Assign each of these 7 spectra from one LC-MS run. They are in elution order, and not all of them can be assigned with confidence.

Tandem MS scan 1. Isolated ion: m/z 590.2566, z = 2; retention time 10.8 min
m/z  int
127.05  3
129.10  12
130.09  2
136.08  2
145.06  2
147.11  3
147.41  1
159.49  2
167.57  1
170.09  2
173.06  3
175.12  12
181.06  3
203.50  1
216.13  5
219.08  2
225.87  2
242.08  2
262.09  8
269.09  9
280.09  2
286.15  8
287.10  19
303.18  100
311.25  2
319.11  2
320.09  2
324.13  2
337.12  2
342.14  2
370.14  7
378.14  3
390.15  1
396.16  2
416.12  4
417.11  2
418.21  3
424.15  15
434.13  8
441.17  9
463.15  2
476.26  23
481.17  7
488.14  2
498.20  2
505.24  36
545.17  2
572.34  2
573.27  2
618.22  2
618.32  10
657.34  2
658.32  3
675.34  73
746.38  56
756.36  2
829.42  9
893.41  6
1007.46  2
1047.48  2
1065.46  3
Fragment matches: 145.06 (a2), 173.06 (b2), 175.12 (y1), 219.08 (int(M(+15.99)A)), 262.09 (int(NM(+15.99))), 269.09 (b3-H2O), 286.15 (y2-NH3), 287.10 (b3), 303.18 (y2), 319.11 (int(GNM(+15.99))), 370.14 (b4-CH4SO), 390.15 (int(GNM(+15.99)A)), 416.12 (b4-H2O), 417.11 (b4-NH3), 418.21 (y3), 434.13 (b4), 441.17 (b5-CH4SO), 488.14 (b5-NH3), 498.20 (b6-CH4SO), 505.24 (y4), 545.17 (b6-NH3), 618.32 (y5), 657.34 (y6-H2O), 658.32 (y6-NH3), 675.34 (y6), 746.38 (y7), 829.42 (y8-CH4SO), 893.41 (y8), 1007.46 (y9)
ID: N(+0.98)GNM(+15.99)AGISDQR
Confidence: 90%
Calculated monoisotopic mass: 1178.4986 Da

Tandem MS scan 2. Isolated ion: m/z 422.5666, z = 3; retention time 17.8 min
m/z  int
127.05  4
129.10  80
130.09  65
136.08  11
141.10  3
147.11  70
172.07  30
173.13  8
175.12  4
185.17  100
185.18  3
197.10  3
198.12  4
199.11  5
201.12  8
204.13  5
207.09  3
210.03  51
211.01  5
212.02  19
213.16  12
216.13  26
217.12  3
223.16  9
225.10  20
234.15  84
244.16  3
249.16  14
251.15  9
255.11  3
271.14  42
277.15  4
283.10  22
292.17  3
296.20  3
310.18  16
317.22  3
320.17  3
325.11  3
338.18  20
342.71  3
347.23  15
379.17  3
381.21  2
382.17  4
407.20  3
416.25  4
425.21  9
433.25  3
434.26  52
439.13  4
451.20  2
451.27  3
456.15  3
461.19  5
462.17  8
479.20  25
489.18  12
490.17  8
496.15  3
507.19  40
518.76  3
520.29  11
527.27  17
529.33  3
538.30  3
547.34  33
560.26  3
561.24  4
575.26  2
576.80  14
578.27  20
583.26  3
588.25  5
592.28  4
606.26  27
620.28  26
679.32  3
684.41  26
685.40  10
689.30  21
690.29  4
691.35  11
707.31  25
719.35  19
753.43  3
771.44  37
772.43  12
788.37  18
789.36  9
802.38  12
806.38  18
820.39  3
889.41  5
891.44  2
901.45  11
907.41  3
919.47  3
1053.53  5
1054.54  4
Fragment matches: 129.10 (y1-H2O), 130.09 (y1-NH3), 147.11 (y1), 173.13 (int(IS-CO)), 185.17 (a2), 197.10 (int(SH-CO)), 201.12 (int(IS)), 207.09 (int(SH-H2O)), 213.16 (b2), 216.13 (y2-H2O), 217.12 (y2-NH3), 223.16 (int(HI-CO)), 225.10 (int(SH)), 234.15 (y2), 251.15 (int(HI)), 283.10 (int(N(-17.03)GQ)), 292.17 (b3-H2O), 310.18 (b3), 320.17 (int(SHI-H2O)), 338.18 (int(SHI)), 342.71 (y6^2), 347.23 (y3), 382.17 (int(VN(-17.03)GQ)), 416.25 (y4-H2O), 425.21 (int(SHIS)), 434.26 (y4), 451.27 (int(HISL)), 518.76 (y10-NH3^2), 527.27 (y10^2), 529.33 (y5-H2O), 547.34 (y5), 576.80 (y11^2), 684.41 (y6), 719.35 (b7), 753.43 (y7-H2O), 771.44 (y7), 901.45 (b9-H2O), 919.47 (b9), 1053.53 (y10)
ID: LVN(-17.03)GQSHISLSK
Confidence: 70%
Close rivals: LVNGQ(-17.03)SHISLSK [5%]

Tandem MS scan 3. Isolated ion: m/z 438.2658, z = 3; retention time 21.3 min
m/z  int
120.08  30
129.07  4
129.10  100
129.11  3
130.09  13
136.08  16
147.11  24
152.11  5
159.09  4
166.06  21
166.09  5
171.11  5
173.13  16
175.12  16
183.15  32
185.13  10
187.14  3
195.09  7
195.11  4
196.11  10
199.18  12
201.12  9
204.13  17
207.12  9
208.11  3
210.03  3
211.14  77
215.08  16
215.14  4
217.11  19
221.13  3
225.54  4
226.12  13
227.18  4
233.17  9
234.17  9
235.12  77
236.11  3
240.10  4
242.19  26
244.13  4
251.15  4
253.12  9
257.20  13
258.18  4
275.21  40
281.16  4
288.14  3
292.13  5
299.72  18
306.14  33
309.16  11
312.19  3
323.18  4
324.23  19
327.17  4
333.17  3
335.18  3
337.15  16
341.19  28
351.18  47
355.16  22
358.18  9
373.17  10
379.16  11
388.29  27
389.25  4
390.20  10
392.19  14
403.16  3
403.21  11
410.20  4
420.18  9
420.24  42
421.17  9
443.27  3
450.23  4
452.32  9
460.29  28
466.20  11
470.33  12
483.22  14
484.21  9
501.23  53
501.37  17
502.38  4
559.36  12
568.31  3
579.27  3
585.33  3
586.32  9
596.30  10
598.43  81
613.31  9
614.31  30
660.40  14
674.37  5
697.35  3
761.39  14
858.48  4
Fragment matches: 129.10 (y1-H2O), 130.09 (y1-NH3), 147.11 (y1), 226.12 (b2-H2O), 244.13 (b2), 257.20 (y2-H2O), 258.18 (y2-NH3), 275.21 (y2), 299.72 (y5^2), 312.19 (int(LTP)), 324.23 (int(PLI)), 355.16 (b3-H2O), 358.18 (b6^2), 373.17 (b3), 388.29 (y3), 452.32 (int(PLIK)), 483.22 (b4-H2O), 484.21 (b4-NH3), 501.23 (b4), 586.32 (a5), 596.30 (b5-H2O), 598.43 (y5), 614.31 (b5), 697.35 (b6-H2O)
ID: (+27.99)-SKEQLTPLIKK
Confidence: 75%
Close rivals: S(+27.99)KEQLTPLIKK [10%]

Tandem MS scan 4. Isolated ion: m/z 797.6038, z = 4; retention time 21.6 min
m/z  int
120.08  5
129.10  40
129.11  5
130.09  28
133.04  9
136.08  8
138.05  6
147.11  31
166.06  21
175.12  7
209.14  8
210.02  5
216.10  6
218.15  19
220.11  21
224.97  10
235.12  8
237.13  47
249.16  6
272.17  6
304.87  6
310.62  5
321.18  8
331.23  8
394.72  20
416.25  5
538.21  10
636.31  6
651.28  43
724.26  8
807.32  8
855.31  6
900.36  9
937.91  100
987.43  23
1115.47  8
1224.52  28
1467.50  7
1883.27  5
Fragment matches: 129.11 (imm R), 133.04 (imm C(cam)), 136.08 (imm Y), 175.12 (y1), 235.12 (b2), 651.28 (y6), 900.36 (b8), 937.91 (y16^2), 987.43 (y17^2), 1115.47 (b10), 1224.52 (y21^2)
ID: HPYTGPSC(+57.02)SQVVPVC(+57.02)RPNPC(+57.02)QN(+0.98)GATC(+57.02)SR
Confidence: 80%
Close rivals: HPYTGPSC(+57.02)SQVVPVC(+57.02)RPN(+0.98)PC(+57.02)QNGATC(+57.02)SR [5%]

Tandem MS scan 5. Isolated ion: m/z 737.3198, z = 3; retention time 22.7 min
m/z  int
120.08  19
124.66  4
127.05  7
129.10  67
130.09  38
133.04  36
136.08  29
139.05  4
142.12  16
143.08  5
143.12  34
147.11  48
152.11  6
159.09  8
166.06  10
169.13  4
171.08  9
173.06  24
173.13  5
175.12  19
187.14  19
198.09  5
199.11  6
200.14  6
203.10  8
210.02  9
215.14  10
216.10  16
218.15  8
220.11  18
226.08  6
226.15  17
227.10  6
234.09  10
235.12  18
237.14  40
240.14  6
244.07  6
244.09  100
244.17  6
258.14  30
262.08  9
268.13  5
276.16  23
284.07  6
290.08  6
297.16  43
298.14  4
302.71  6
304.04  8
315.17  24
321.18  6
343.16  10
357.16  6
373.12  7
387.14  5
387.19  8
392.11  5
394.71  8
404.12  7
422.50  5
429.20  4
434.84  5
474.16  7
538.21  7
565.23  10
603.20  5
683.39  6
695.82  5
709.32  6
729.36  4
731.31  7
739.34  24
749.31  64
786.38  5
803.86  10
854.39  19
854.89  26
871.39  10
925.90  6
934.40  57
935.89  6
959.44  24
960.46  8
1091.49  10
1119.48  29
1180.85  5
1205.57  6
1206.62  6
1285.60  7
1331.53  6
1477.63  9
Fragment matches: 129.10 (y1-H2O), 130.09 (y1-NH3), 133.04 (imm C(cam)), 147.11 (y1), 159.09 (imm W), 173.06 (b2), 203.10 (y3^2), 216.10 (a3), 226.08 (b3-H2O), 234.09 (int(C(+57.02)T-CO)), 244.09 (b3), 258.14 (y2-H2O), 262.08 (int(C(+57.02)T)), 276.16 (y2), 290.08 (int(C(+57.02)E)), 315.17 (a4), 343.16 (b4), 387.19 (y3-H2O), 565.23 (y4), 695.82 (y11^2), 739.34 (y12^2), 749.31 (y6), 803.86 (y13^2), 854.39 (y14^2), 854.89 (y14^2 13C), 925.90 (y15-NH3^2), 934.40 (y15^2), 959.44 (y8), 1331.53 (b12-NH3)
ID: GDAVC(+57.02)TESGW(+31.99)RPLPSC(+57.02)EEK
Confidence: 85%
Calculated monoisotopic mass: 2208.9416 Da

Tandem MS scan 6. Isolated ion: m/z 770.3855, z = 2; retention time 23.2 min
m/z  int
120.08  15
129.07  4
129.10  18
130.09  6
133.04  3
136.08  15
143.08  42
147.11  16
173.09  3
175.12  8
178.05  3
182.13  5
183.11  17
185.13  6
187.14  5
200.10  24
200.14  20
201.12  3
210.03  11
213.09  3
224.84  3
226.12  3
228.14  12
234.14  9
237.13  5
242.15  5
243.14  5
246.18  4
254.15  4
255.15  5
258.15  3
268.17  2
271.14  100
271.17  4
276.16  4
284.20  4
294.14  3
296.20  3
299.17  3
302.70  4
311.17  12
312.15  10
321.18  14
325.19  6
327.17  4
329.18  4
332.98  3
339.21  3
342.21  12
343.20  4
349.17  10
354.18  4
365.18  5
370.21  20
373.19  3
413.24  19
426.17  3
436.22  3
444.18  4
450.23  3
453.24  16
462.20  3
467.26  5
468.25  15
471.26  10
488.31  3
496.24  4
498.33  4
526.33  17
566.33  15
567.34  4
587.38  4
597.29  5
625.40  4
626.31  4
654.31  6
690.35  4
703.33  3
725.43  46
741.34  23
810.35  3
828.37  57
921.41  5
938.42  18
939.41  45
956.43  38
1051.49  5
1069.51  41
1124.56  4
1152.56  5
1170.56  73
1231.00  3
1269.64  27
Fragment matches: 120.08 (imm F), 129.10 (y1-H2O), 130.09 (y1-NH3), 143.08 (b2), 147.11 (y1), 183.11 (int(VT-H2O)), 200.10 (int(AQ)), 200.14 (int(QV-CO)), 201.12 (int(VT)), 228.14 (int(QV)), 234.14 (y2), 242.15 (int(IQ)), 243.14 (a3), 271.14 (b3), 299.17 (int(AQV)), 311.17 (int(QVT-H2O)), 321.18 (y3), 325.19 (int(TIQ-H2O)), 329.18 (int(QVT)), 342.21 (a4), 343.20 (int(TIQ)), 370.21 (b4), 450.23 (y4-H2O), 453.24 (b5-H2O), 468.25 (y4), 471.26 (b5), 566.33 (b6-H2O), 597.29 (y5), 626.31 (y12-H2O^2), 654.31 (y6), 690.35 (y13-H2O^2), 741.34 (y7), 828.37 (y8), 938.42 (y9-H2O), 939.41 (y9-NH3), 956.43 (y9), 1051.49 (y10-H2O), 1069.51 (y10), 1152.56 (y11-H2O), 1170.56 (y11), 1269.64 (y12)
ID: AAQVTIQSSGT(+27.99)FSSK
Confidence: 75%
Close rivals: AAQVTIQSSGTFS(+27.99)SK [10%]; AAQVTIQSS(+27.99)GTFSSK [5%]

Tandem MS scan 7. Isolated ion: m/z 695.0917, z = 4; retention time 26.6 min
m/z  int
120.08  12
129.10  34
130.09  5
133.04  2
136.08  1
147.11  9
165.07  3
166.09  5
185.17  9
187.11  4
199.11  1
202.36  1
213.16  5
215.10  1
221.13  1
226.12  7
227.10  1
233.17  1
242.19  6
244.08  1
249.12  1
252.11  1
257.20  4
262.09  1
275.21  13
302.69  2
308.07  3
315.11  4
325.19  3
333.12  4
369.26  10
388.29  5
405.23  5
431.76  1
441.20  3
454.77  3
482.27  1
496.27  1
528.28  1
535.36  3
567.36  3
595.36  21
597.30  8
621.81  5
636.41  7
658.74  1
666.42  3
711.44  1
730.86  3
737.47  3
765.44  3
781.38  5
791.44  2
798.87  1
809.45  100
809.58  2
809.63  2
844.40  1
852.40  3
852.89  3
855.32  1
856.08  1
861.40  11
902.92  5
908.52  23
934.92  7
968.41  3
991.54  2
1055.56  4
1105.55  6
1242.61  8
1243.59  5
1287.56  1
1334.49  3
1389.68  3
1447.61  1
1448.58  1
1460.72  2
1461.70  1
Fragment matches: no ion series assigned
ID: unknown

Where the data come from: The sample material stems from Homo sapiens. Recorded for this sample: material: serum; clinical group: HLA-conferred type 1 diabetes risk. Protease: trypsin. Run on Q Exactive HF, fragmented with HCD.